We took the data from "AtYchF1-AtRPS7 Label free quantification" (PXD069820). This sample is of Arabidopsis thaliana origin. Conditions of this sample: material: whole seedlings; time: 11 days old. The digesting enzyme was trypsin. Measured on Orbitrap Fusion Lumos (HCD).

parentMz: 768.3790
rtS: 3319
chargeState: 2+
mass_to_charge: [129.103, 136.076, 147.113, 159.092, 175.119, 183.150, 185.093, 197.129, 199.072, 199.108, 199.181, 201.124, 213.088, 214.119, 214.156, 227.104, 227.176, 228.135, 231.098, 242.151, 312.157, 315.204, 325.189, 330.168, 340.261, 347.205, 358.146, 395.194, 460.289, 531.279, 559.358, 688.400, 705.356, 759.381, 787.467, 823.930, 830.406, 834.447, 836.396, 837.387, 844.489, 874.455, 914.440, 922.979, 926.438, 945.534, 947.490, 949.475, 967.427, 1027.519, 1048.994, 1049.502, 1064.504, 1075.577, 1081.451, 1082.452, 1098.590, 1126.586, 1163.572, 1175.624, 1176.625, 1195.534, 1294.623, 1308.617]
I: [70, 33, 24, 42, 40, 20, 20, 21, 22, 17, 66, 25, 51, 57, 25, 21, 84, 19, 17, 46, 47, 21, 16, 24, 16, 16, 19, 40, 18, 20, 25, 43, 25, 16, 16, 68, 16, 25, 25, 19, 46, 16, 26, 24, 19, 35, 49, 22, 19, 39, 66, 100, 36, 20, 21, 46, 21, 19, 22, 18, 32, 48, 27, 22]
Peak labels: y1 = 175.119 | y6 = 705.356 | y7 = 836.396 | y8 = 949.475 | y9 = 1064.504 | y10 = 1163.572 | y11 = 1294.623 | b2 = 242.151 | a2 = 214.156 | p-18(2+) = 759.381
Ranking:
#1 QLMVDLMSTVENR, 90%
Molecular formula: C63H110N18O22S2
Calculated mass: 1534.7483 Da
Cleavages seen: 7 of 12
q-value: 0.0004
Neutral mass: 1534.743 Da
Residues the ladder does not order: Q1-L2, S8-N12
Probable second peptide in the scan: ESLMPTPEMLTKPDITSTWK (3+), giving y1 = 147.113 | b3 = 330.168 | y8 = 947.490 | y9 = 1075.577 | y10 = 1176.625